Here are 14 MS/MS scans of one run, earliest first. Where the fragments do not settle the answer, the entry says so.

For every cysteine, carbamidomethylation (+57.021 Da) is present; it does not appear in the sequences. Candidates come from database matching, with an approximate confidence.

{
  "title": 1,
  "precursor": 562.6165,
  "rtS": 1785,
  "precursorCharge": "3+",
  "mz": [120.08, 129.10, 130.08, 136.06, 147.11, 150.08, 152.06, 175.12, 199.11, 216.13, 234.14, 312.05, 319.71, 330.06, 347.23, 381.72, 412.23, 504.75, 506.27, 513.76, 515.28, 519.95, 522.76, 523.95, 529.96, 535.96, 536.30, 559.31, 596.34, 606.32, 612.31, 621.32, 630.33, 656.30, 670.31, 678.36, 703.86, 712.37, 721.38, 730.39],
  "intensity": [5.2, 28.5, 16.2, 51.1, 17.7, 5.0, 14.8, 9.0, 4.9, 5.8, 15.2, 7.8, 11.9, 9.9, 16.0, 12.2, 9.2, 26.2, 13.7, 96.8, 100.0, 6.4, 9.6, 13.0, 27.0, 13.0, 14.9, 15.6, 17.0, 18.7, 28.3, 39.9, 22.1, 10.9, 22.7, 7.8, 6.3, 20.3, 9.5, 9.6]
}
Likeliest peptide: GPTRPPRPST(ph)PDLSK
Reliability: moderate
Other candidates: GPTRPPRPS(ph)TPDLSK (very weak)
The doubt is over which residue is modified.
Protein's organism: Homo sapiens
Matched peaks (first sequence):
| m/z | ion |
|---|---|
| 129.10 | y1-H2O |
| 130.08 | y1-NH3 |
| 147.11 | y1 |
| 216.13 | y2-H2O |
| 234.14 | y2 |
| 347.23 | y3 |
| 381.72 | b7++ |
| 412.23 | b4 |
| 515.28 | b10-H3PO4++ |
| 529.96 | prec-H3PO4+++ |
| 559.31 | y5 |
| 621.32 | b12-H3PO4++ |
| 670.31 | b12++ |
| 721.38 | b14-H3PO4++ |

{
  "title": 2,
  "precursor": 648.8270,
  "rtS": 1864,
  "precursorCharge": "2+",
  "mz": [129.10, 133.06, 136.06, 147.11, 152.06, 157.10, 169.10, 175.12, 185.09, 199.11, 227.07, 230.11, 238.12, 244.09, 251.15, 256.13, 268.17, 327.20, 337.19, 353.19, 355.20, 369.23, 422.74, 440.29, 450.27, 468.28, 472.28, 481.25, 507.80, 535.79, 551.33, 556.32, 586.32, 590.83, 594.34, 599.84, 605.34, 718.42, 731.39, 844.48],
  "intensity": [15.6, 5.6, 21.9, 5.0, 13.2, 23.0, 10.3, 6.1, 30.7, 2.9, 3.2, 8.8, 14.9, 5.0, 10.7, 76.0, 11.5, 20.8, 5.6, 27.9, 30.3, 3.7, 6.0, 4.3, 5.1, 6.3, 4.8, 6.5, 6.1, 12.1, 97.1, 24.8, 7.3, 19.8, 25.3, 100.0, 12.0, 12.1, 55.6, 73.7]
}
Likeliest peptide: SPAVLHLQHS(ph)K
Reliability: very strong
Mods: phosphorylation on S10
Formula: C54H90N17O18P
Protein's organism: Homo sapiens
Order taken from the database: S1-P2, Q8-S10
Matched peaks:
| m/z | ion |
|---|---|
| 129.10 | y1-H2O |
| 147.11 | y1 |
| 157.10 | a2 |
| 169.10 | internal PA |
| 185.09 | b2 |
| 238.12 | b3-H2O |
| 251.15 | internal LH |
| 256.13 | b3 |
| 268.17 | internal PAV |
| 327.20 | a4 |
| 337.19 | b4-H2O |
| 353.19 | y3-H3PO4 |
| 355.20 | b4 |
| 422.74 | y7-H3PO4++ |
| 440.29 | a5 |
| 450.27 | b5-H2O |
| 468.28 | b5 |
| 472.28 | y8-H3PO4++ |
| 481.25 | y4-H3PO4 |
| 507.80 | y9-H3PO4++ |
| 556.32 | y10-H3PO4++ |
| 594.34 | y5-H3PO4 |
| 599.84 | prec-H3PO4++ |
| 605.34 | b6 |
| 718.42 | b7 |
| 731.39 | y6-H3PO4 |
| 844.48 | y7-H3PO4 |

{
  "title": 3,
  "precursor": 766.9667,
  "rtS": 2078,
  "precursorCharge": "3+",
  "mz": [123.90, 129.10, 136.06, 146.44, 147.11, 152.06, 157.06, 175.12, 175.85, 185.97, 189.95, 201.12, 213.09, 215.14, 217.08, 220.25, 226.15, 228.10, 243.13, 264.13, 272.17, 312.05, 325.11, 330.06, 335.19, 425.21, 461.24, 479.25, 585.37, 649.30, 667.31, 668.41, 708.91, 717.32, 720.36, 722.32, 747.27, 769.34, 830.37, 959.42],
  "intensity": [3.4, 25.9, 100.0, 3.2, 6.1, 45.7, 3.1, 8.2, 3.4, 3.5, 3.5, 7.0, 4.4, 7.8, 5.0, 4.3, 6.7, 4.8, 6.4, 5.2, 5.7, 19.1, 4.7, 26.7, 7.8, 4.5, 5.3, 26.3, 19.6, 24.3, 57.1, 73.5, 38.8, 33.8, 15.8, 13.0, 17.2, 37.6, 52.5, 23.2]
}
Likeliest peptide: VSTHSQEMDS(ph)GTEYGMGSSTK
Reliability: moderate
Other candidates: VSTHSQEMDSGT(ph)EYGMGSSTK (very weak)
The doubt is over which residue is modified.
Protein's organism: Homo sapiens
Matched peaks (first sequence):
| m/z | ion |
|---|---|
| 129.10 | y1-H2O |
| 147.11 | y1 |
| 335.19 | y3 |
| 425.21 | b4 |
| 461.24 | y5-H2O |
| 479.25 | y5 |
| 649.30 | y7-H2O |
| 667.31 | y7 |
| 769.34 | b7 |
| 830.37 | y8 |
| 959.42 | y9 |

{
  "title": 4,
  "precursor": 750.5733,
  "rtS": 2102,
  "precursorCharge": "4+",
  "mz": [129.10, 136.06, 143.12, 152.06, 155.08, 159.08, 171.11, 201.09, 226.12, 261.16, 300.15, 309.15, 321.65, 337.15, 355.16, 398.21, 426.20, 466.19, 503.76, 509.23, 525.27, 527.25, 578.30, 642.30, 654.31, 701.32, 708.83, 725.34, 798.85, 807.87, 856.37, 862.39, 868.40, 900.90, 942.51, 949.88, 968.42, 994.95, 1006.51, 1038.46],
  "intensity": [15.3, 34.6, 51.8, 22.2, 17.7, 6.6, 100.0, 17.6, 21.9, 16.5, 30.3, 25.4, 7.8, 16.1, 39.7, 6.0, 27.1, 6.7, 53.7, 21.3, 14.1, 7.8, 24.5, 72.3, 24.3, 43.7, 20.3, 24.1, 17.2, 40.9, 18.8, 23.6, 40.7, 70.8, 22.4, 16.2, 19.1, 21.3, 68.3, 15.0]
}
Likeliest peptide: VAEPGAEATSSTGEES(ph)GSEHPPAVPM(ox)HNK
Reliability: strong
Other candidates: VAEPGAEATSSTGEESGS(ph)EHPPAVPM(ox)HNK (very weak)
The doubt is over which residue is modified.
Mods: phosphorylation on S16 and oxidation on M26
Formula: C120H188N35O51PS
Protein's organism: Homo sapiens
Order taken from the database: V1-A2, P4-A6, T9-T12, G13-S16, G17-H20, P21-V24, P25-M26, N28-K29
Matched peaks (first sequence):
| m/z | ion |
|---|---|
| 143.12 | a2 |
| 155.08 | internal PG |
| 159.08 | internal TG |
| 171.11 | b2 |
| 201.09 | internal AE |
| 226.12 | internal PGA |
| 261.16 | y2 |
| 300.15 | b3 |
| 321.65 | y5++ |
| 355.16 | internal AEPG |
| 398.21 | y3 |
| 426.20 | internal PGAEA |
| 503.76 | y9++ |
| 525.27 | b6 |
| 527.25 | internal PGAEAT |
| 578.30 | y5-CH4SO |
| 642.30 | y5 |
| 654.31 | b7 |
| 708.83 | y13++ |
| 725.34 | b8 |
| 807.87 | y15-H3PO4++ |
| 900.90 | y17-H3PO4++ |
| 942.51 | y9-CH4SO |
| 949.88 | y17++ |
| 994.95 | y19-H3PO4++ |
| 1006.51 | y9 |
| 1038.46 | y20-H3PO4++ |

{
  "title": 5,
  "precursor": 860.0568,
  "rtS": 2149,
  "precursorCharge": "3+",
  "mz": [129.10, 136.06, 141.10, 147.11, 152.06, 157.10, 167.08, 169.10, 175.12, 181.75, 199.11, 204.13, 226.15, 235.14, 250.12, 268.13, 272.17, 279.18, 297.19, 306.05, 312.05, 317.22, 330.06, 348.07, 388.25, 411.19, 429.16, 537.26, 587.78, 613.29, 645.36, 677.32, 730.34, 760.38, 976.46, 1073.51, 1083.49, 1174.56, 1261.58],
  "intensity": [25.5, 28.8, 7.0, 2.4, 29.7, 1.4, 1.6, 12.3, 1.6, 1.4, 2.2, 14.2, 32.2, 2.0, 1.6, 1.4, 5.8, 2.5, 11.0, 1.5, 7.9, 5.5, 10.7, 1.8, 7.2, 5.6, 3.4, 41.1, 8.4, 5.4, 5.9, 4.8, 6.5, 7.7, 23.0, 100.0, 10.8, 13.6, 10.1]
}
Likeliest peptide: APKPPTDGSTS(ph)PTSTPSEDQEALGK
Reliability: moderate
Other candidates: APKPPTDGS(ph)TSPTSTPSEDQEALGK (very weak); APKPPTDGST(ph)SPTSTPSEDQEALGK (very weak); APKPPT(ph)DGSTSPTSTPSEDQEALGK (very weak)
The doubt is over which residue is modified.
Protein's organism: Homo sapiens
Matched peaks (first sequence):
| m/z | ion |
|---|---|
| 129.10 | y1-H2O |
| 141.10 | a2 |
| 147.11 | y1 |
| 169.10 | b2 |
| 199.11 | internal PT |
| 204.13 | y2 |
| 226.15 | internal PK |
| 279.18 | b3-H2O |
| 297.19 | b3 |
| 317.22 | y3 |
| 388.25 | y4 |
| 411.19 | internal PPTD |
| 429.16 | internal PSED |
| 537.26 | y10++ |
| 587.78 | y11++ |
| 645.36 | y6 |
| 730.34 | y14++ |
| 760.38 | y7 |
| 976.46 | y9 |
| 1073.51 | y10 |
| 1174.56 | y11 |
| 1261.58 | y12 |

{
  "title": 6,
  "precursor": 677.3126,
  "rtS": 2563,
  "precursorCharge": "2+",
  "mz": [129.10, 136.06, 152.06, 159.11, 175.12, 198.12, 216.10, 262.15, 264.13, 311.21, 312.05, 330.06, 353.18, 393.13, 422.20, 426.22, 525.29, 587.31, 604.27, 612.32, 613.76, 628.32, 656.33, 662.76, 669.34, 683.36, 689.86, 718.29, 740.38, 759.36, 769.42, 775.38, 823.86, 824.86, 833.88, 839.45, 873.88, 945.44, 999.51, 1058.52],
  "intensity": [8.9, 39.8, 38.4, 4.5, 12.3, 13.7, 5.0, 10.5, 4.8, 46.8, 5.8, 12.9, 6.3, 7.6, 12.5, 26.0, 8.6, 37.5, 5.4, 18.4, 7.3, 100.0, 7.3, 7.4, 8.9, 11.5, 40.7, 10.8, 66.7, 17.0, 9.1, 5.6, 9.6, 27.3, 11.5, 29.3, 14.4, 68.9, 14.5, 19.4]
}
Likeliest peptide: S(ph)KLWGDPVESR
Reliability: very strong
Mods: phosphorylation on S1
Formula: C56H89N16O21P
Protein's organism: Homo sapiens
Order taken from the database: S1-K2, G5-D6, P7-E9
Matched peaks:
| m/z | ion |
|---|---|
| 175.12 | y1 |
| 198.12 | b2-H3PO4 |
| 262.15 | y2 |
| 311.21 | b3-H3PO4 |
| 587.31 | y5 |
| 628.32 | prec-H3PO4++ |
| 669.34 | b6-H3PO4 |
| 759.36 | y7 |
| 945.44 | y8 |
| 1058.52 | y9 |

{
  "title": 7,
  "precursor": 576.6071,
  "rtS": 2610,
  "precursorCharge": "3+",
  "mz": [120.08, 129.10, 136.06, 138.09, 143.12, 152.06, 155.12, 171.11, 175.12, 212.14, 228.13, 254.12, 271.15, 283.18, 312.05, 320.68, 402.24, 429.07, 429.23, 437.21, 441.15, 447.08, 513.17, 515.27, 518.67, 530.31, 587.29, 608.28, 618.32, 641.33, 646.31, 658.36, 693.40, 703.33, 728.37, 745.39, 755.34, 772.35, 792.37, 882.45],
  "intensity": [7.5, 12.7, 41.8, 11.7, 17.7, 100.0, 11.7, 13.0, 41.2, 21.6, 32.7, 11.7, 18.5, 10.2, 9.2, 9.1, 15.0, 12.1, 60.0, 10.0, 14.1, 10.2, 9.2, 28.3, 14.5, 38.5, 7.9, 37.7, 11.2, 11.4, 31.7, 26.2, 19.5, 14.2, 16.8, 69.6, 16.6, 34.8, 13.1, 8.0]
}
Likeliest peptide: NRPFMGS(ph)ISQQNIR
Reliability: very strong
Mods: phosphorylation on S7
Formula: C69H115N24O24PS
Protein's organism: Homo sapiens
Order taken from the database: N1-R2, P3-F4, S7-I8, N12-I13
Matched peaks:
| m/z | ion |
|---|---|
| 120.08 | F immonium |
| 175.12 | y1 |
| 228.13 | internal NI |
| 254.12 | b2-NH3 |
| 271.15 | b2 |
| 402.24 | y3 |
| 515.27 | b4 |
| 530.31 | y4 |
| 618.32 | a5 |
| 641.33 | y5-NH3 |
| 646.31 | b5 |
| 658.36 | y5 |
| 703.33 | b6 |
| 728.37 | y6-NH3 |
| 745.39 | y6 |
| 772.35 | b7-H3PO4 |

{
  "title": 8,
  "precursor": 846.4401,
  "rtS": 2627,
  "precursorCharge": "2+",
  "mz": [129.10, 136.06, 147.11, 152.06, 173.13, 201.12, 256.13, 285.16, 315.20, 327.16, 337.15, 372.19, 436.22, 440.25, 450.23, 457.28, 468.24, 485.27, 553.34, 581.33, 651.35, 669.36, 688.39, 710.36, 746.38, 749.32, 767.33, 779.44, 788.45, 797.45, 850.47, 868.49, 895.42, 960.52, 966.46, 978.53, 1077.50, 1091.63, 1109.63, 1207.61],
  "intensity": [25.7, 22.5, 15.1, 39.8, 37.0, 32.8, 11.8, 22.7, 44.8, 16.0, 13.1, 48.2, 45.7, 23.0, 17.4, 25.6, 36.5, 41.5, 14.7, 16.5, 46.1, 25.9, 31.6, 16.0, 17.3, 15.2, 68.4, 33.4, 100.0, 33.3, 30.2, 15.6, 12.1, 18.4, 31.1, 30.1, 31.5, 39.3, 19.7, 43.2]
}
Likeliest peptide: SLGNILQAKPTSS(ph)PAK
Reliability: moderate
Other candidates: SLGNILQAKPTS(ph)SPAK (very weak)
The doubt is over which residue is modified.
Protein's organism: Homo sapiens
Matched peaks (first sequence):
| m/z | ion |
|---|---|
| 129.10 | y1-H2O |
| 147.11 | y1 |
| 173.13 | a2 |
| 201.12 | b2 |
| 285.16 | internal LGN |
| 315.20 | y3 |
| 372.19 | b4 |
| 457.28 | a5 |
| 468.24 | b5-NH3 |
| 485.27 | b5 |
| 581.33 | b6-NH3 |
| 669.36 | y7-H3PO4 |
| 746.38 | y14++ |
| 749.32 | y7-H2O |
| 767.33 | y7 |
| 779.44 | b8-H2O |
| 797.45 | b8 |
| 868.49 | y9-H3PO4 |
| 895.42 | y8 |
| 966.46 | y9 |
| 1077.50 | y10-NH3 |
| 1109.63 | y11-H3PO4 |
| 1207.61 | y11 |

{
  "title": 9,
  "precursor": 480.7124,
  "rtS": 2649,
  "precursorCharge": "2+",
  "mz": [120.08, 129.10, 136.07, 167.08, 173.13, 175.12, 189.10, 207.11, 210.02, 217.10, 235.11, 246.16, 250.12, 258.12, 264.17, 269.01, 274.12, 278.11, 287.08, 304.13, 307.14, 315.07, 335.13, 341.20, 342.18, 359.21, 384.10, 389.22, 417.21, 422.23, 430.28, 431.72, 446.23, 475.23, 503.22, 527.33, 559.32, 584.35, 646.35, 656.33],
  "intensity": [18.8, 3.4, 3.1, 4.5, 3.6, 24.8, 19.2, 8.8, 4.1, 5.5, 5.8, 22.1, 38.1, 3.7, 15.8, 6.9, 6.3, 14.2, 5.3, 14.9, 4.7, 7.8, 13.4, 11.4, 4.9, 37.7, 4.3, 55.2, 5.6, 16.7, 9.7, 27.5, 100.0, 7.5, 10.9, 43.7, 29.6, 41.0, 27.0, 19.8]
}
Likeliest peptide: S(ph)FSISPSR
Reliability: very strong
Mods: phosphorylation on S1
Formula: C38H62N11O16P
Protein's organism: Homo sapiens
Order taken from the database: S1-F2, S5-S7
Matched peaks:
| m/z | ion |
|---|---|
| 120.08 | F immonium |
| 175.12 | y1 |
| 217.10 | b2-H3PO4 |
| 287.08 | a2 |
| 304.13 | b3-H3PO4 |
| 315.07 | b2 |
| 342.18 | y3-NH3 |
| 384.10 | b3-H2O |
| 417.21 | b4-H3PO4 |
| 431.72 | prec-H3PO4++ |
| 446.23 | y4 |
| 559.32 | y5 |
| 646.35 | y6 |

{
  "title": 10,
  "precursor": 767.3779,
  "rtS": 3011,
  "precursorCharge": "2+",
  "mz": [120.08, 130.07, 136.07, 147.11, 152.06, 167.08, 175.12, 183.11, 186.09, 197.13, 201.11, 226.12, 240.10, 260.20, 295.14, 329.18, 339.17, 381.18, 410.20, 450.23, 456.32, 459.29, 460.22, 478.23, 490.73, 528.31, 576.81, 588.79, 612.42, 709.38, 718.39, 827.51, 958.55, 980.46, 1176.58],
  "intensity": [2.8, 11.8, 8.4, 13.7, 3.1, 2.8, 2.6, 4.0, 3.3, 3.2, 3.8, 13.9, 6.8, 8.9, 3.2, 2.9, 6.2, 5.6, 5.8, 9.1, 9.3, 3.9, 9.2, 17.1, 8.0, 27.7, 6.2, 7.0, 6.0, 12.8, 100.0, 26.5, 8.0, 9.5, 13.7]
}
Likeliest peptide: (pyro)-QSLS(ph)PMSQRPVLK
Reliability: strong
Other candidates: (pyro)-QS(ph)LSPMSQRPVLK (very weak)
The doubt is over which residue is modified.
Mods: cyclisation to pyroglutamate on the N-terminus and phosphorylation on S4
Formula: C63H109N18O22PS
Protein's organism: Homo sapiens
Order taken from the database: Q1-S4, S7-Q8, P10-V11
Matched peaks (first sequence):
| m/z | ion |
|---|---|
| 147.11 | y1 |
| 197.13 | internal PV |
| 260.20 | y2 |
| 381.18 | b4-H3PO4 |
| 456.32 | y4 |
| 478.23 | b5-H3PO4 |
| 490.73 | b9-H3PO4++ |
| 528.31 | y9++ |
| 588.79 | b11-H3PO4++ |
| 612.42 | y5 |
| 718.39 | prec-H3PO4++ |
| 827.51 | y7 |
| 958.55 | y8 |
| 980.46 | b9-H3PO4 |
| 1176.58 | b11-H3PO4 |

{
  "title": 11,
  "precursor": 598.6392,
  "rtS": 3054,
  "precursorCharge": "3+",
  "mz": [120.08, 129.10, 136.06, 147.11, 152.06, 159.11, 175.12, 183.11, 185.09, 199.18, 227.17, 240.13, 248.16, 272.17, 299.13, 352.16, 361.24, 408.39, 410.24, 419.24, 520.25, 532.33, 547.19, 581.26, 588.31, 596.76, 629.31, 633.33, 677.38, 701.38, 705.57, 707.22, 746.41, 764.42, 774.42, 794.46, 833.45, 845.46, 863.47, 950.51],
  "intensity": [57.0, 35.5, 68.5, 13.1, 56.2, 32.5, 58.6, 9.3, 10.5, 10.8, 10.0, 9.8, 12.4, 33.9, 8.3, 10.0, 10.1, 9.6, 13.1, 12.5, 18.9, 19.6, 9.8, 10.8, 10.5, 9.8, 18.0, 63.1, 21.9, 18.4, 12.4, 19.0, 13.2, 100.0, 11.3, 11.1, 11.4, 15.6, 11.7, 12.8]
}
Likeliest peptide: (pyro)-QKNS(ph)PLLSVSSQTITK
Reliability: very strong
Mods: cyclisation to pyroglutamate on the N-terminus and phosphorylation on S4
Formula: C74H129N20O29P
Protein's organism: Homo sapiens
Order taken from the database: Q1-K2, N3-L7, S11-T13
Matched peaks:
| m/z | ion |
|---|---|
| 129.10 | y1-H2O |
| 147.11 | y1 |
| 240.13 | b2 |
| 248.16 | y2 |
| 361.24 | y3 |
| 520.25 | b5-H3PO4 |
| 633.33 | b6-H3PO4 |
| 677.38 | y6 |
| 746.41 | b7-H3PO4 |
| 764.42 | y7 |
| 833.45 | b8-H3PO4 |
| 845.46 | y8-H2O |
| 863.47 | y8 |
| 950.51 | y9 |

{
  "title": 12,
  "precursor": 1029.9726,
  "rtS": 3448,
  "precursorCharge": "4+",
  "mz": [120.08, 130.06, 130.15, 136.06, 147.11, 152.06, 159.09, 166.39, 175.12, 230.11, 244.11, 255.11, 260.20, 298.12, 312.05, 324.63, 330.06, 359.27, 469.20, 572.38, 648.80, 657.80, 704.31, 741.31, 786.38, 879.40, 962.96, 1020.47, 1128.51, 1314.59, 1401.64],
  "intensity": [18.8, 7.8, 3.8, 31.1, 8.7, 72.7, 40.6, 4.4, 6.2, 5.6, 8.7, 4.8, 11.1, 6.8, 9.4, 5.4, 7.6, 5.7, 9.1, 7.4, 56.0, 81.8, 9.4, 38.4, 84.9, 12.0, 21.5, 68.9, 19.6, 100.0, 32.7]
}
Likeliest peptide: (pyro)-QATADRDPAGLQHVQPAGQDFSASGWQPGTEY(ph)DNVVLK
Reliability: weak
Other candidates: (pyro)-QATADRDPAGLQHVQPAGQDFSASGWQPGT(ph)EYDNVVLK (very weak)
The doubt is over which residue is modified.
Matched peaks (first sequence):
| m/z | ion |
|---|---|
| 120.08 | F immonium |
| 147.11 | y1 |
| 159.09 | W immonium |
| 244.11 | internal GW |
| 260.20 | y2 |
| 359.27 | y3 |
| 469.20 | internal PAGQD |
| 572.38 | y5 |
| 648.80 | y11-H2O++ |
| 657.80 | y11++ |
| 741.31 | b7 |
| 786.38 | b15++ |
| 962.96 | b19++ |
| 1020.47 | b20++ |
| 1128.51 | b22-H2O++ |
| 1314.59 | y11 |

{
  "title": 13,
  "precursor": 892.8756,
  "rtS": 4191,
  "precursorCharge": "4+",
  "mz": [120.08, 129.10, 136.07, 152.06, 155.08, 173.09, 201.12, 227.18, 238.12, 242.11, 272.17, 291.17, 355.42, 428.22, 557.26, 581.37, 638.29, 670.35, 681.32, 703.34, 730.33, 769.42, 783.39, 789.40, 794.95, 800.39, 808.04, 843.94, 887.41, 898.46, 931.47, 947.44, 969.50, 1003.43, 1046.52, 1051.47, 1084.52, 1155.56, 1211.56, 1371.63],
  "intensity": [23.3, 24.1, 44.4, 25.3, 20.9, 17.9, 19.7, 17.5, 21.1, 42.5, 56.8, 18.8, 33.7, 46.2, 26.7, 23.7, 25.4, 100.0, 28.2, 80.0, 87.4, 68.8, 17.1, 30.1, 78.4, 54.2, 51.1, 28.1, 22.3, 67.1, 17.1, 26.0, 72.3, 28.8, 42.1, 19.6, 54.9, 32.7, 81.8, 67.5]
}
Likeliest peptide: ATSSSNPS(ph)S(ph)PAPDWYKDFVTDADAEVLEHSGK
Reliability: weak
Other candidates: ATSSS(ph)NPSS(ph)PAPDWYKDFVTDADAEVLEHSGK (very weak); ATS(ph)SSNPSS(ph)PAPDWYKDFVTDADAEVLEHSGK (very weak)
The doubt is over which residue is modified.
Matched peaks (first sequence):
| m/z | ion |
|---|---|
| 120.08 | F immonium |
| 129.10 | y1-H2O |
| 155.08 | b2-H2O |
| 173.09 | b2 |
| 201.12 | internal VT |
| 242.11 | b3-H2O |
| 291.17 | y3 |
| 428.22 | y4 |
| 557.26 | y5 |
| 670.35 | y6 |
| 769.42 | y7 |
| 800.39 | y15-H2O++ |
| 808.04 | y21+++ |
| 898.46 | y8 |
| 969.50 | y9 |
| 1084.52 | y10 |
| 1155.56 | y11 |
| 1211.56 | y21++ |
| 1371.63 | y13 |

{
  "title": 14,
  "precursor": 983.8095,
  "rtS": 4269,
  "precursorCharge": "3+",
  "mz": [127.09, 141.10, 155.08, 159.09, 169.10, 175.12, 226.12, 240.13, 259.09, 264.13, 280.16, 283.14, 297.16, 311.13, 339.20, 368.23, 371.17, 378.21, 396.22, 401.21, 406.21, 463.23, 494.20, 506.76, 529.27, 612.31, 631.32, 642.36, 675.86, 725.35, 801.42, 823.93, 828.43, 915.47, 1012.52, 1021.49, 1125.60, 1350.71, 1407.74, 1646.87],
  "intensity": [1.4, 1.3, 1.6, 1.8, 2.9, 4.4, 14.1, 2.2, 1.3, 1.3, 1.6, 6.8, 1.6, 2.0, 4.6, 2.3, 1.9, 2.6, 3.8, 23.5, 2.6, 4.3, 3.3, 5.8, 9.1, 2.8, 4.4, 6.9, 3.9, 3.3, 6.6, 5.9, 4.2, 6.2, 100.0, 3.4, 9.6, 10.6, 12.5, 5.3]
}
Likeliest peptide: GSS(ph)PLGPAGLGAEEPAAGPQLPSWLQPER
Reliability: moderate
Other candidates: GS(ph)SPLGPAGLGAEEPAAGPQLPSWLQPER (very weak)
The doubt is over which residue is modified.
Protein's organism: Homo sapiens
Matched peaks (first sequence):
| m/z | ion |
|---|---|
| 127.09 | internal GP-CO |
| 141.10 | internal PA-CO |
| 155.08 | internal GP |
| 159.09 | W immonium |
| 169.10 | internal PA |
| 175.12 | y1 |
| 226.12 | internal PQ |
| 240.13 | internal PAA |
| 259.09 | internal EE |
| 283.14 | internal GPQ |
| 297.16 | internal PAAG |
| 311.13 | b4-H3PO4 |
| 339.20 | internal PQL |
| 371.17 | internal PSW |
| 396.22 | internal GPQL |
| 401.21 | y3 |
| 406.21 | y6-NH3++ |
| 506.76 | y8++ |
| 529.27 | y4 |
| 612.31 | internal PSWLQ |
| 642.36 | y5 |
| 675.86 | y11++ |
| 823.93 | y15++ |
| 828.43 | y6 |
| 915.47 | y7 |
| 1012.52 | y8 |
| 1125.60 | y9 |
| 1350.71 | y11 |
| 1407.74 | y12 |
| 1646.87 | y15 |

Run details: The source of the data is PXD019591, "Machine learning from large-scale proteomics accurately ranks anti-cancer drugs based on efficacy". Origin (species): Homo sapiens. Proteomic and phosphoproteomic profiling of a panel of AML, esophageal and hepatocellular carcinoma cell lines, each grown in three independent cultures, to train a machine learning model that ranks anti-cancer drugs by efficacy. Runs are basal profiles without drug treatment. The sample: material: cancer cell line. The protein sample was treated with trypsin for digestion. What were the spectra measured on? Q Exactive Plus.